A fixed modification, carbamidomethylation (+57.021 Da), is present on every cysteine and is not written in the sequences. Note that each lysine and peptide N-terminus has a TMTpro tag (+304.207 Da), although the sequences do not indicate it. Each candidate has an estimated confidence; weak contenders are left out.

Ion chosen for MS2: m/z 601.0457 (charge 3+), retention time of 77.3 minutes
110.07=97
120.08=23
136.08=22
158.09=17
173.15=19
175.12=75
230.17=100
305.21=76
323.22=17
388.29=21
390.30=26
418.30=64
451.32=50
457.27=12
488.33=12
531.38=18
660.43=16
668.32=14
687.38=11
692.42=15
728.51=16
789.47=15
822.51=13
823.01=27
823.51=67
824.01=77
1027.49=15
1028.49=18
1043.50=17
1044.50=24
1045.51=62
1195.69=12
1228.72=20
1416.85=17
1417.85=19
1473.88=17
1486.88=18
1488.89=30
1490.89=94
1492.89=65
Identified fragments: 451.32 (y1), 692.42 (y6 2+), 418.30 (b1), 531.38 (b2), 660.43 (b3), 789.47 (b4), 390.30 (a1), 305.21 (whole tag)
Peptide call: LLEEEKK
P(correct): 45%
Alternative assignments: IIEEEKK [45%]
Measured neutral mass: 1800.115 Da

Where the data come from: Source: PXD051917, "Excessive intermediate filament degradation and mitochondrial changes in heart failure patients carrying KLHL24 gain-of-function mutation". The sample originates from Homo sapiens. The peptides come from proteins digested with trypsin. The peptide ions were fragmented by HCD; the mass spectrometer was Orbitrap Exploris 480.